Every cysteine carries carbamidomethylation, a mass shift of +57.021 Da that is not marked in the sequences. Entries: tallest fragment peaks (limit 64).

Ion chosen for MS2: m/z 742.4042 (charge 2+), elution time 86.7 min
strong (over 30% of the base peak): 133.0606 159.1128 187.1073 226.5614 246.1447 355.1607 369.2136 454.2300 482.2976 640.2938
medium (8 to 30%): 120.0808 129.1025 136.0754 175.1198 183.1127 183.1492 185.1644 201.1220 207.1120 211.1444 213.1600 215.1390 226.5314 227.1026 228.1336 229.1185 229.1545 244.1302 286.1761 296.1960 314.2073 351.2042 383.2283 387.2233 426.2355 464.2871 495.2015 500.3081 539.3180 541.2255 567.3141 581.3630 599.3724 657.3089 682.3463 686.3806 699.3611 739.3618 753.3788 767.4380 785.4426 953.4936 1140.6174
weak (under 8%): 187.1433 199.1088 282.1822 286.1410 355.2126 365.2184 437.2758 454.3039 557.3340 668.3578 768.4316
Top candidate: SVVTLVGEPEQVLN [99%]
Formula: C65H110N16O23
Calculated monoisotopic mass: 1482.7930 Da
Error: +0.6 ppm
Intensity explained: 64%
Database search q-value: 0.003
Source protein: glutamate formimidoyltransferase (ftcD, A0ABX5QQN5)
Residues: 46-59
Organism: Fervidobacterium changbaicum
Neutral mass: 1482.794 Da
Cleavage: one end was not made by the enzyme
Residues whose order the peaks leave open: S1-V2, G7-E8, P9-V12
Peak identities:
y1	133.0606
y2	246.1447
y6	699.3611
b2	187.1073
b3	286.1761
b4	387.2233
b5	500.3081
b6	599.3724
b8	785.4426
y2-H2O	228.1336
y2-NH3	229.1185
y6-NH3	682.3463
b4-H2O	369.2136
b5-H2O	482.2976
b6-H2O	581.3630
a2	159.1128
internal VT-H2O	183.1127
internal LV-CO	185.1644
internal TL-CO	187.1433
internal EP-CO	199.1088
internal VT	201.1220
internal LV	213.1600
internal TL	215.1390
internal EP	227.1026
internal VGE	286.1410
internal VTL-H2O	296.1960
internal VTL	314.2073
internal PEQ	355.1607
internal PEQV	454.2300
internal PEQVL	567.3141

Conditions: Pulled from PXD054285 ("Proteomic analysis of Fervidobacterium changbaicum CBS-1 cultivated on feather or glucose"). The sample material stems from Fervidobacterium changbaicum. Recorded for this sample: strain: CBS-1; genome: CP026721. The peptides come from proteins digested with trypsin. The mass spectrometer was Orbitrap Exploris 480.